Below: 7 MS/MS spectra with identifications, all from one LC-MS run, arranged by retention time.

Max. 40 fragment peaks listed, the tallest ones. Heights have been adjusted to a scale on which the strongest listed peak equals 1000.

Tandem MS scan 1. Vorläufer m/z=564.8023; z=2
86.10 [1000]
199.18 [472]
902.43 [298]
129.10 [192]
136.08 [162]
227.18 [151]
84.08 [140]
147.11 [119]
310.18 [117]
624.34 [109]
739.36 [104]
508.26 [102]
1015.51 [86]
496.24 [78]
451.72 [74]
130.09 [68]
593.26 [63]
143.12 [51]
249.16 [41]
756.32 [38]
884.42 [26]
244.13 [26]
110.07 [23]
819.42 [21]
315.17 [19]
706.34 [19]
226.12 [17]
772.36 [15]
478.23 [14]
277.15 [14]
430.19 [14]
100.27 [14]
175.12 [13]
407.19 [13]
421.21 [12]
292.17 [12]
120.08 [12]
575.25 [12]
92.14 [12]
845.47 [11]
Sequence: ILYDKGEYK, probability 99%
Fragment assignments:
- imm. K-NH3, 84.08
- imm. L/I, 86.10
- y(1)-H2O, 129.10
- y(1)-NH3, 130.09
- imm. Y, 136.08
- y(1), 147.11
- a(2), 199.18
- b(2), 227.18
- internal-DK, 244.13
- internal-LY-CO, 249.16
- internal-LY, 277.15
- y(2)-H2O, 292.17
- y(2), 310.18
- internal-KGE, 315.17
- internal-YDK, 407.19
- y(3)-H2O, 421.21
- internal-DKGE, 430.19
- y(7)++, 451.72
- y(4)-H2O, 478.23
- y(4), 496.24
- y(8)++, 508.26
- y(5), 624.34
- y(6), 739.36
- b(7), 819.42
- y(7)-H2O, 884.42
- y(7), 902.43
- y(8), 1015.51

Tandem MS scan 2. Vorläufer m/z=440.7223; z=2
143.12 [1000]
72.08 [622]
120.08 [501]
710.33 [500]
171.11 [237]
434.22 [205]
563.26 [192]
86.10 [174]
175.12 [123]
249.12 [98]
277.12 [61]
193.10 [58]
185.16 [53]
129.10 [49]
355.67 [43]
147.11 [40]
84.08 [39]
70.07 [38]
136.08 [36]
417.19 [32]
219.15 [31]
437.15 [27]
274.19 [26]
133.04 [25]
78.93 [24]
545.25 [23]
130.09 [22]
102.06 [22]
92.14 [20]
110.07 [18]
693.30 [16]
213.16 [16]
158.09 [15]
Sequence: AVFEC(+57.02)VR, probability 99%
Fragment assignments:
- imm. V, 72.08
- imm. E, 102.06
- imm. F, 120.08
- imm. C(cam), 133.04
- a(2), 143.12
- y(1)-NH3, 158.09
- b(2), 171.11
- y(1), 175.12
- internal-FE-CO, 249.12
- y(2), 274.19
- internal-FE, 277.12
- y(5)++, 355.67
- y(3)-NH3, 417.19
- y(3), 434.22
- internal-FEC(+57.02), 437.15
- y(4)-H2O, 545.25
- y(4), 563.26
- y(5)-NH3, 693.30
- y(5), 710.33

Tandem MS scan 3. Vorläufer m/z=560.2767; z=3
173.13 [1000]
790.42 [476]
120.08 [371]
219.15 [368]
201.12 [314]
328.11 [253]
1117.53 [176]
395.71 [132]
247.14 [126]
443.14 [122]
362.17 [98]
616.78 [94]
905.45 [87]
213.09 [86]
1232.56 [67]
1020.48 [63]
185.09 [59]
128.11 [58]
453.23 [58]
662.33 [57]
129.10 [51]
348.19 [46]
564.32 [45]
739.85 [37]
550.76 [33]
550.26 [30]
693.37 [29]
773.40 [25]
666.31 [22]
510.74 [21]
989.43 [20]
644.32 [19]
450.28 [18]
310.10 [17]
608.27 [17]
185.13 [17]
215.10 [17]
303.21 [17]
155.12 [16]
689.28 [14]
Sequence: TVFVDPDDPENFRK, probability 99%
Fragment assignments:
- imm. F, 120.08
- y(1)-H2O, 129.10
- a(2), 173.13
- internal-DP-CO, 185.09
- b(2), 201.12
- internal-DP, 213.09
- internal-VD, 215.10
- internal-VF-CO, 219.15
- internal-VF, 247.14
- y(2), 303.21
- internal-DPD, 328.11
- b(3), 348.19
- internal-FVD, 362.17
- y(6)++, 395.71
- internal-DPDD, 443.14
- y(3), 450.28
- y(7)++, 453.23
- y(8)++, 510.74
- y(9)-H2O++, 550.26
- y(9)-NH3++, 550.76
- y(4), 564.32
- y(10)-NH3++, 608.27
- y(10)++, 616.78
- internal-PENFR, 644.32
- y(11)++, 666.31
- y(5), 693.37
- y(12)++, 739.85
- y(6)-NH3, 773.40
- y(6), 790.42
- y(7), 905.45
- y(8), 1020.48
- y(9), 1117.53
- y(10), 1232.56

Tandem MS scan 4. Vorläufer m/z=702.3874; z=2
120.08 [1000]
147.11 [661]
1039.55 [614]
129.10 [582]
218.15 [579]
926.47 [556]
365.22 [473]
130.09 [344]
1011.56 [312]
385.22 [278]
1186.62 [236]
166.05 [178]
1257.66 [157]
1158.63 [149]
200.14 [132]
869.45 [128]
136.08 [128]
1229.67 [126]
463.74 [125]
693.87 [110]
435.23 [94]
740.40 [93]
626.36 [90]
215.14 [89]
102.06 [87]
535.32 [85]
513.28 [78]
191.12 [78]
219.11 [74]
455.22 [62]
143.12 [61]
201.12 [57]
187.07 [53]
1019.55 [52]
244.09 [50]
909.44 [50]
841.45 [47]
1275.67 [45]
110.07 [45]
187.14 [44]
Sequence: RIDQLNEGIFAK, probability 99%
Fragment assignments:
- imm. E, 102.06
- imm. F, 120.08
- y(1)-H2O, 129.10
- y(1)-NH3, 130.09
- y(1), 147.11
- internal-EG, 187.07
- internal-FA-CO, 191.12
- y(2)-H2O, 200.14
- y(2)-NH3, 201.12
- y(2), 218.15
- internal-FA, 219.11
- internal-DQ, 244.09
- y(3), 365.22
- b(3), 385.22
- b(7)++, 435.23
- b(8)-NH3++, 455.22
- b(8)++, 463.74
- b(4), 513.28
- y(5), 535.32
- b(5), 626.36
- p-NH3++, 693.87
- b(6), 740.40
- a(7), 841.45
- b(7), 869.45
- b(8)-NH3, 909.44
- b(8), 926.47
- a(9), 1011.56
- y(9), 1019.55
- b(9), 1039.55
- a(10), 1158.63
- b(10), 1186.62
- a(11), 1229.67
- b(11), 1257.66

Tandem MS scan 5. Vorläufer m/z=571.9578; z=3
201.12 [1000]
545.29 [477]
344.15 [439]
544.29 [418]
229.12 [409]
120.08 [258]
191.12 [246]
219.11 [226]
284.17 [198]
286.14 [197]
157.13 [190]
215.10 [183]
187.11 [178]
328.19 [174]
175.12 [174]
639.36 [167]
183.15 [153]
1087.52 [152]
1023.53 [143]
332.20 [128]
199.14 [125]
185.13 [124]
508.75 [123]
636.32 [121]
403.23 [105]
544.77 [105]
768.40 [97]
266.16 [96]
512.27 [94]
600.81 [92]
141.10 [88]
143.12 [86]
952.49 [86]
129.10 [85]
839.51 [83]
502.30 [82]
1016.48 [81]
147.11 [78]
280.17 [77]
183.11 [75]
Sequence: DLDVAIATM(+15.99)EHVLDR, probability 99%
Fragment assignments:
- internal-AI-CO, 157.13
- y(1), 175.12
- internal-AI, 185.13
- internal-DV-CO, 187.11
- a(2), 201.12
- internal-DV, 215.10
- b(2), 229.12
- internal-DVA, 286.14
- internal-LDV, 328.19
- b(3), 344.15
- y(3), 403.23
- y(4), 502.30
- y(8)++, 508.75
- y(10)++, 600.81
- y(11)++, 636.32
- y(5), 639.36
- y(6), 768.40
- y(8)-CH4SO, 952.49
- y(8), 1016.48
- y(9)-CH4SO, 1023.53
- y(9), 1087.52

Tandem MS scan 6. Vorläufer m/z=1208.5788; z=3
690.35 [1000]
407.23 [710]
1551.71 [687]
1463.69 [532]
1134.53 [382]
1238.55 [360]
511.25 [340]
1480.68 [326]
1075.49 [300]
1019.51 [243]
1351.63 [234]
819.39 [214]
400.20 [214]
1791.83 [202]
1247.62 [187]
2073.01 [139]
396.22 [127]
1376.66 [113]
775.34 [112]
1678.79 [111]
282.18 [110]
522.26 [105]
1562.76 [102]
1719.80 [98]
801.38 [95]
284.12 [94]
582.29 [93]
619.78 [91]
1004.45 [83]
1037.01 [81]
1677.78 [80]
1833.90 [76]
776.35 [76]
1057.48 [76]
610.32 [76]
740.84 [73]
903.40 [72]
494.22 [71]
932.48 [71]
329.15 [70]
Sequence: VHYPYDQTAYLEAPAINDVSEIDSLEPADPYK, probability 99%
Fragment assignments:
- internal-PAI, 282.18
- internal-PAD, 284.12
- internal-NDV, 329.15
- internal-PAIN, 396.22
- b(3), 400.20
- y(3), 407.23
- internal-PAIND, 511.25
- y(4), 522.26
- internal-PAINDV, 610.32
- b(10)++, 619.78
- y(6), 690.35
- b(12)++, 740.84
- b(6), 775.34
- b(13)++, 776.35
- y(7)-H2O, 801.38
- y(7), 819.39
- b(7), 903.40
- y(8), 932.48
- b(8), 1004.45
- y(9), 1019.51
- y(19)++, 1037.01
- b(9)-H2O, 1057.48
- b(9), 1075.49
- y(10), 1134.53
- b(10), 1238.55
- y(11), 1247.62
- b(11), 1351.63
- y(12), 1376.66
- y(13), 1463.69
- b(12), 1480.68
- b(13), 1551.71
- y(14), 1562.76
- y(15), 1677.78
- y(15) iso1, 1678.79
- b(15), 1719.80
- y(16), 1791.83
- y(19), 2073.01

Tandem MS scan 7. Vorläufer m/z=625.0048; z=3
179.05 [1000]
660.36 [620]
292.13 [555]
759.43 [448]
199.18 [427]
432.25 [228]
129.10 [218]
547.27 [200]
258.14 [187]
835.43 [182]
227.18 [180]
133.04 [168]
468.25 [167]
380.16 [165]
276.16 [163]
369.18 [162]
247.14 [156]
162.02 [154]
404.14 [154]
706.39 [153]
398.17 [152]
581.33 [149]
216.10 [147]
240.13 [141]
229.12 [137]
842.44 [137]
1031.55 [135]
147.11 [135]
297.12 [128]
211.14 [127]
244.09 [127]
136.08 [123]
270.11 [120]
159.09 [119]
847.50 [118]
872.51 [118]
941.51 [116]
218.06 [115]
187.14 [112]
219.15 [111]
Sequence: EGQTLSGITNLVLDGVEK, probability 90%
Fragment assignments:
- y(1)-H2O, 129.10
- y(1), 147.11
- y(2)-H2O, 258.14
- y(2), 276.16
- b(3)-H2O, 297.12
- b(4)-H2O, 398.17
- y(4), 432.25
- y(5), 547.27
- y(6), 660.36
- y(7), 759.43
- y(8), 872.51

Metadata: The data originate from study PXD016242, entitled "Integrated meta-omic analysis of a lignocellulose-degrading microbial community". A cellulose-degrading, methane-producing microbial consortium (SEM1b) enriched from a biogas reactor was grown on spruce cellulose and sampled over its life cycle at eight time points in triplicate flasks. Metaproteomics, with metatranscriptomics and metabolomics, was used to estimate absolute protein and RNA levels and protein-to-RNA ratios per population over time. Experimental condition: organism: SEM1b microbial consortium (Ruminiclostridium thermocellum, Coprothermobacter proteolyticus, Methanothermobacter thermautotrophicus and others); material: cells from culture; medium: spruce cellulose medium; time: 38 h. The proteins underwent trypsin digestion. These are HCD spectra acquired on Q Exactive.